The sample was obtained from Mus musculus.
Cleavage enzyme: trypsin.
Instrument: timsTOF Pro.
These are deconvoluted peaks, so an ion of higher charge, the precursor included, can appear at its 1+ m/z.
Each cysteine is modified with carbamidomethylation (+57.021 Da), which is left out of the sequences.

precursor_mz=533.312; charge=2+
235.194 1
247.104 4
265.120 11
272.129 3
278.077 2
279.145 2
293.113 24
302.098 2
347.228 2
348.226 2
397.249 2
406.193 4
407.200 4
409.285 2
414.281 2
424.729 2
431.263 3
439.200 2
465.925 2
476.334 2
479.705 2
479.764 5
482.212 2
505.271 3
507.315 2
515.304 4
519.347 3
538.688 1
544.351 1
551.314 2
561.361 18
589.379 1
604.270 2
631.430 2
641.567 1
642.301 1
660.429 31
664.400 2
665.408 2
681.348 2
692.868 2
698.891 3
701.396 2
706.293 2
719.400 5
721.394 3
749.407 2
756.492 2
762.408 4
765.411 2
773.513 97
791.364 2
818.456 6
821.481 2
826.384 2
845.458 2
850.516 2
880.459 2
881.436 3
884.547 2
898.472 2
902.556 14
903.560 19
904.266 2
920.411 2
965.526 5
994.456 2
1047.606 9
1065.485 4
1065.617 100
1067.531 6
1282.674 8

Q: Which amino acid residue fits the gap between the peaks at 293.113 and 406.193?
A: Gap: 113.080 | Match: leucine or isoleucine (L/I) | Residue mass: 113.084

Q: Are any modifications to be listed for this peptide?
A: Yes, record hydroxyisobutyrylation on K5.

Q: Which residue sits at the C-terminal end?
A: K, that is, lysine.

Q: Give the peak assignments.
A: y3 at 347.23 | y4 at 561.36 | y5 at 660.43 | y6 at 773.51 | y7 at 902.56 | b2 at 293.11 | b3 at 406.19 | b4 at 505.27 | b5 at 719.40 | y6-NH3 at 756.49 | y7-H2O at 884.55 | a2 at 265.12 | p at 1065.62

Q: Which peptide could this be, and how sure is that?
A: YELVK[+86.0368]VTK
ID confidence: 90%